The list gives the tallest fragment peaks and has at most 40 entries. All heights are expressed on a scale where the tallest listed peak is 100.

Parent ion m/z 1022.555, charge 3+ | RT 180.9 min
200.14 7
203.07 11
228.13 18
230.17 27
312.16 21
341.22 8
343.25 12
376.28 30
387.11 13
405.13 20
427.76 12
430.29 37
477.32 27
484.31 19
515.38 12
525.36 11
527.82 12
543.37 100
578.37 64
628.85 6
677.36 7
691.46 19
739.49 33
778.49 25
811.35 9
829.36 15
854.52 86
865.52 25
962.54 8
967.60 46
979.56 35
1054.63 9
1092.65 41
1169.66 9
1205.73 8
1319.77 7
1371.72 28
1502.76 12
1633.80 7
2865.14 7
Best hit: [+229.1629]-ISIPVDISDSDMMLNIINSSITTK[+229.1629]
Est. probability: 0.99
Explained intensity: 89% | Bond coverage: 21 of 23 | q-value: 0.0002 | Protein match: T-complex protein 1 subunit gamma (CCT3, P49368) | Taxon: Homo sapiens | Order taken from the database: P4-V5, S10-D11
Ion assignments: 200.14 = int LN-CO, 203.07 = int SD, 228.13 = int LN, 230.17 = tag ion, 312.16 = int PVD, 341.22 = int LNI, 343.25 = b1+, 376.28 = y1+, 405.13 = int SDSD, 430.29 = b2+, 477.32 = y2+, 515.38 = a3+, 525.36 = b3-H2O+, 543.37 = b3+, 578.37 = y3+, 691.46 = y4+, 739.49 = b5+, 778.49 = y5+, 854.52 = b6+, 865.52 = y6+, 962.54 = y7-NH3+, 967.60 = b7+, 979.56 = y7+, 1054.63 = b8+, 1092.65 = y8+, 1169.66 = b9+, 1205.73 = y9+, 1319.77 = y10+, 1371.72 = b11+, 1502.76 = b12+, 1633.80 = b13+

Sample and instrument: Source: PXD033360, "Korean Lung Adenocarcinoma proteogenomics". The analysed material came from Homo sapiens. Conditions of this sample: material: lung tissue; clinical group: never-smoker lung adenocarcinoma without EGFR or ALK alteration; extract: tryptic peptides, high-pH reversed-phase fraction, global proteome; fraction: 17. The proteins were cleaved with trypsin. MS instrument: Q Exactive | fragmentation: HCD.